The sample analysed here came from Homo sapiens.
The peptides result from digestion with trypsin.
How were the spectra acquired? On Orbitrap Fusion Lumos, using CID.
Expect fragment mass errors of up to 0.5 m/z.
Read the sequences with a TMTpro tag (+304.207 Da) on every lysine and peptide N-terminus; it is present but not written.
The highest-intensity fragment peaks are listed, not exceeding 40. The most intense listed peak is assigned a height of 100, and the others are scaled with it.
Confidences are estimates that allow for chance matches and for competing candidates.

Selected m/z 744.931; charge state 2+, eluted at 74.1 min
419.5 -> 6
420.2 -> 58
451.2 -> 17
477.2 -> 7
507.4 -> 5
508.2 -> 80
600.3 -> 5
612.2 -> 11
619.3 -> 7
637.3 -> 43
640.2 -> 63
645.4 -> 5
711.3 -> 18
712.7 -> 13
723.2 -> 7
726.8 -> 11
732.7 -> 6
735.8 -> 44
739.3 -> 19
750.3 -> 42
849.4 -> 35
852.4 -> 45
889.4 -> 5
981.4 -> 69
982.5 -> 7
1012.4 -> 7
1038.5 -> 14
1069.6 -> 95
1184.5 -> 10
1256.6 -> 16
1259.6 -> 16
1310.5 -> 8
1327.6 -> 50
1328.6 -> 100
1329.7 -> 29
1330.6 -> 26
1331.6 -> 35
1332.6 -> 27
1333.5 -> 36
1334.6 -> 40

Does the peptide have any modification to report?
No, nothing to report.

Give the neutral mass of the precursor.
Result 1487.847 Da; calc: (m/z − 1.00728) × 2.

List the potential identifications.
DGYVLEGK
Posterior probability: 99%
Alternative assignments: none close

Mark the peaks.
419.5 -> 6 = unknown
420.2 -> 58 = b1
451.2 -> 17 = y1
477.2 -> 7 = b2
507.4 -> 5 = unknown
508.2 -> 80 = y2
600.3 -> 5 = unknown
612.2 -> 11 = a3
619.3 -> 7 = y3-H2O
637.3 -> 43 = y3
640.2 -> 63 = b3
645.4 -> 5 = unknown
711.3 -> 18 = a4
712.7 -> 13 = unknown
723.2 -> 7 = unknown
726.8 -> 11 = unknown
732.7 -> 6 = unknown
735.8 -> 44 = precursor-H2O^2
739.3 -> 19 = b4
750.3 -> 42 = y4
849.4 -> 35 = y5
852.4 -> 45 = b5
889.4 -> 5 = unknown
981.4 -> 69 = b6
982.5 -> 7 = b6 M+1
1012.4 -> 7 = y6
1038.5 -> 14 = b7
1069.6 -> 95 = y7
1184.5 -> 10 = unknown
1256.6 -> 16 = unknown
1259.6 -> 16 = unknown
1310.5 -> 8 = unknown
1327.6 -> 50 = unknown
1328.6 -> 100 = unknown
1329.7 -> 29 = unknown
1330.6 -> 26 = unknown
1331.6 -> 35 = unknown
1332.6 -> 27 = unknown
1333.5 -> 36 = unknown
1334.6 -> 40 = unknown